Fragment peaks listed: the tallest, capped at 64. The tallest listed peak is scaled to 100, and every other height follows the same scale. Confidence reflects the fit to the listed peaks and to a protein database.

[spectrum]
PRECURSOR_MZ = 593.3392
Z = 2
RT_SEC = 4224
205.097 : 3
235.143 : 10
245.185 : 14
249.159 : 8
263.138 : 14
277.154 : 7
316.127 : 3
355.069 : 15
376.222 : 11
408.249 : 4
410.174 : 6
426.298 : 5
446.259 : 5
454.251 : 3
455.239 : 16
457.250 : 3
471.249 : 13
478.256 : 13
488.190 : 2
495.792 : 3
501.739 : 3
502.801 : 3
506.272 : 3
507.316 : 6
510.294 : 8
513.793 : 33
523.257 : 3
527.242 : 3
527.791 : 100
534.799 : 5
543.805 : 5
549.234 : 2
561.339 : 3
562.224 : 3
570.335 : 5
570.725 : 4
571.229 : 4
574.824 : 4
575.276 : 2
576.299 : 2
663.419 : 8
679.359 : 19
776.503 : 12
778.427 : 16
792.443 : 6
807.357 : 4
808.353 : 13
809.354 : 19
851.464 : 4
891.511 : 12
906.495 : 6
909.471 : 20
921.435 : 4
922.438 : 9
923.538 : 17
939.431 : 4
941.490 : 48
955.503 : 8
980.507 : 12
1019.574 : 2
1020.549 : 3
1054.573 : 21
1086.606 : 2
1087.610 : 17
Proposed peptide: VYM(ox)IRVYLL [0.99]
Mods: oxidation on M3; Chemical formula: C57H92N12O13S; Calculated monoisotopic mass: 1184.6628 Da; Precursor error: +0.9 ppm; Matched intensity: 54%; From protein: Protein RER1 (RER1, O15258); Location: 53-61; Taxon: Homo sapiens; Order taken from the database: none
Labelled peaks: {"y(2) +LL": 245.19, "y(3) +Y": 408.25, "y(4) +V": 507.32, "y(5) +R": 663.42, "y(6) +I": 776.50, "y(7) +M(ox)": 923.54, "y(8) +Y": 1086.61, "y(8)^2+": 543.81, "b(2) +VY": 263.14, "b(3) +M(ox)": 410.17, "b(4) +I": 523.26, "b(5) +R": 679.36, "b(6) +V": 778.43, "b(7) +Y": 941.49, "b(7)^2+": 471.25, "b(8) +L": 1054.57, "b(8)^2+": 527.79, "a(2)": 235.14, "precursor-CH4SO^2+": 561.34, "internal-YL-CO": 249.16, "internal-YL": 277.15, "internal-VYL": 376.22}

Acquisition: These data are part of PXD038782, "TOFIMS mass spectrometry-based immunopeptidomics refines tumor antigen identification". organism=Homo sapiens. The study implements ion mobility timsTOF mass spectrometry for immunopeptidomics of HLA-presented peptides and compares it with orbitrap-based immunopeptidomics on benign and malignant primary samples of solid tissue and hematological origin. Benign tissue immunopeptidomes were used to build reference databases and to identify tumor antigens. HLA class I and II immunoaffinity purification (W6/32, Tü39, L243); peptides analysed in technical replicates on nanoElute-timsTOF Pro in PASEF mode with CID, or on Ultimate 3000-Orbitrap Fusion Lumos with CID/HCD, 90 min gradient. The analysis was done without digesting the sample with a protease. Tandem mass spectra were obtained by CID.